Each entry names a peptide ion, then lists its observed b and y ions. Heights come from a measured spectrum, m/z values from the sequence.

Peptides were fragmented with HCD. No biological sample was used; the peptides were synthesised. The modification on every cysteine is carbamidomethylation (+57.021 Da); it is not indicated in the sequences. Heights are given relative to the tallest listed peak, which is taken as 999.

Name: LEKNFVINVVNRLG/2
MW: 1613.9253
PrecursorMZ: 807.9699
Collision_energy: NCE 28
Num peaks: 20
243.134 184 b2
345.224 125 y3
371.229 82 b3
459.267 281 y4
485.272 371 b4
558.336 378 y5
632.340 283 b5
657.404 143 y6
686.907 846 y12^2
713.912 127 b12^2
731.409 391 b6
751.428 160 y13^2
770.454 185 b13^2
771.447 830 y7
844.493 195 b7
884.531 999 y8
983.600 824 y9
1130.668 650 y10
1244.711 635 y11
1372.806 155 y12

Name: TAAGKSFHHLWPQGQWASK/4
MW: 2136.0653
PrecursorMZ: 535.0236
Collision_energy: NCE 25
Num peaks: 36
147.113 81 y1
173.092 151 b2
234.145 123 y2
246.134 33 y4^2
305.182 115 y3
338.674 19 y6^2
412.881 152 b11^3
445.232 73 b12^3
451.230 576 y8^2
469.236 67 b9^2
487.918 99 b13^3
491.261 293 y4
506.925 72 b14^3
525.778 371 b10^2
544.270 22 y9^2
611.638 69 b16^3
612.981 40 y15^3
618.817 999 b11^2
619.320 739 y5
631.988 32 y16^3
635.317 26 b17^3
655.667 267 y17^3
664.327 52 b18^3
667.344 104 b12^2
676.341 675 y6
679.346 73 y18^3
731.373 122 b13^2
737.871 34 y12^2
759.884 138 b14^2
800.405 29 b8
804.400 69 y7
823.913 103 b15^2
901.453 127 y8
916.953 25 b16^2
1236.627 24 b11
1708.834 22 y14

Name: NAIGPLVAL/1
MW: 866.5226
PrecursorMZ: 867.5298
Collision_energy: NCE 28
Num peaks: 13
186.087 291 b2
203.139 23 y2
299.171 349 b3
302.207 179 y3
356.193 287 b4
453.246 83 b5
512.344 999 y5
566.330 325 b6
569.366 922 y6
665.398 979 b7
682.450 369 y7
736.435 356 b8
753.487 39 y8

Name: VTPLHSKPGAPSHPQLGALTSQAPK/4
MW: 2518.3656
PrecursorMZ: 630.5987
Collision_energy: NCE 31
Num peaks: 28
147.113 108 y1
201.123 499 b2
244.166 340 y2
315.203 63 y3
437.239 28 b13^3
512.276 53 b15^3
530.293 79 y5
586.316 198 y18^3
605.843 787 y12^2
629.015 41 y19^3
655.354 63 b13^2
658.025 61 y20^3
703.711 453 y21^3
741.406 98 y22^3
744.425 66 y7
766.415 107 y15^2
773.757 999 y23^3
807.440 88 y24^3
815.462 60 y8
830.444 44 y17^2
872.484 178 y9
878.971 429 y18^2
943.018 57 y19^2
985.568 149 y10
986.534 133 y20^2
1039.063 68 b21^2
1210.656 72 y24^2
1210.679 72 y12

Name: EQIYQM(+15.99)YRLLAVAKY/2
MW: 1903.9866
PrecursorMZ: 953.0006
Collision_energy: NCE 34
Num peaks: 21
182.081 51 y1
258.108 999 b2
310.176 605 y2
371.193 236 b3
381.213 260 y3
480.282 69 y4
534.256 31 b4
551.319 81 y5
564.761 65 b8^2
621.303 98 b9^2
677.845 38 b10^2
713.363 39 b11^2
888.479 43 y14^2
933.588 59 y8
1096.651 80 y9
1128.514 44 b8
1371.745 42 y11
1425.719 113 b11
1524.788 117 b12
1534.809 65 y12
1595.825 117 b13

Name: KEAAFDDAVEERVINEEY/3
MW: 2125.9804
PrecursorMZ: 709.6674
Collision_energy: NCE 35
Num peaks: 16
182.081 999 y1
258.145 103 b2
329.182 48 b3
400.219 75 b4
547.287 51 b5
662.314 83 b6
681.320 239 b12^2
730.854 147 b13^2
777.341 151 b7
787.396 130 b14^2
844.418 181 b15^2
848.378 154 b8
908.939 155 b16^2
947.447 53 b9
973.461 107 b17^2
1180.548 70 y9

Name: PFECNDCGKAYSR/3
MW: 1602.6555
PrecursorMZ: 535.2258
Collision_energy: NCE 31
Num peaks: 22
175.119 90 y1
245.128 200 b2
262.151 123 y2
341.188 35 y6^2
374.171 72 b3
421.203 379 y7^2
425.214 187 y3
478.716 73 y8^2
496.251 498 y4
534.202 46 b4
535.738 243 y9^2
615.753 539 y10^2
624.346 67 y5
648.245 42 b5
671.763 232 b11^2
680.274 620 y11^2
753.809 999 y12^2
763.272 138 b6
841.398 202 y7
956.425 147 y8
1070.468 108 y9
1230.499 77 y10